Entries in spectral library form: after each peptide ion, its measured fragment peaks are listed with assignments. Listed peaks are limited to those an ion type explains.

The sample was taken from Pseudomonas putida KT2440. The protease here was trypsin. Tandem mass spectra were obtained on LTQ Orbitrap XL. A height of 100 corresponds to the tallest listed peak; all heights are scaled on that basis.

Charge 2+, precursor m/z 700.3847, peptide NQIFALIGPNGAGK
120.081 10 imm F
129.102 96 y1-H2O
130.087 19 y1-NH3
147.112 75 y1
226.081 8 b2-NH3
243.109 100 b2
292.141 32 y7-NH3^2
356.192 35 b3
600.311 63 y7
713.391 22 y8
897.516 17 y10
1044.581 25 y11
Confidence: 99%